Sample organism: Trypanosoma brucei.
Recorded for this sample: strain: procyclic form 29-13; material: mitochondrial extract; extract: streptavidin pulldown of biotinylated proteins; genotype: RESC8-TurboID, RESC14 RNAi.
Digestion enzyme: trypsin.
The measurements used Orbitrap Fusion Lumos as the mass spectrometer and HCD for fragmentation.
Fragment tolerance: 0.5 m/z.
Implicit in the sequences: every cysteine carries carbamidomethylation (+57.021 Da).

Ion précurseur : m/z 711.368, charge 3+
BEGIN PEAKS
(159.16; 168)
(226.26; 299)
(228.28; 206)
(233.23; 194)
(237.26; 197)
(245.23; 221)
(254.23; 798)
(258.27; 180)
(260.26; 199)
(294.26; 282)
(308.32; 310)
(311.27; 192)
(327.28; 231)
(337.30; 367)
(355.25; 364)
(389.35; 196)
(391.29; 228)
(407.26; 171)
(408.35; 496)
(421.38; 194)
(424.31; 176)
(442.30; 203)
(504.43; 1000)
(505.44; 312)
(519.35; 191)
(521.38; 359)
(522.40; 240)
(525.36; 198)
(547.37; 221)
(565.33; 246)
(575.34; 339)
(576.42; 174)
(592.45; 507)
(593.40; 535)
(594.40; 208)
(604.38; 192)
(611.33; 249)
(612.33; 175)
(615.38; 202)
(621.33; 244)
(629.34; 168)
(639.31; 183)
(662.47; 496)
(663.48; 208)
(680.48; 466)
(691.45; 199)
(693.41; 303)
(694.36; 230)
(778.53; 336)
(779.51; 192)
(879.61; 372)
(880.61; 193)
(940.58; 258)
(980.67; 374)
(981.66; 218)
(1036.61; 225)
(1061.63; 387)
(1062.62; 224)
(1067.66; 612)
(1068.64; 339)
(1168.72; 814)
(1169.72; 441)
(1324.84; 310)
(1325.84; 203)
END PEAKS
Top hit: VHAITASPYMGGDSLQPFLK (confidence 0.99)
Share of listed intensity explained: 28%
Cleavages seen: 9 of 19
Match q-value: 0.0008
Stretches of unproven order: V1-H2, T5-S7, P8-Y9, G11-Q16, L19-K20
Matched peaks: b2 (237.26), y2 (260.26), b3 (308.32), y3-H2O or b8++ (389.35), y3 (407.26), b4 (421.38), y4 (504.43), y4 13C (505.44), b6 or b12++ (593.40), y5-NH3 (615.38), b7-H2O (662.47), b7-H2O 13C (663.48), b7 (680.48), b9 (940.58), y10 (1061.63), y10 13C (1062.62)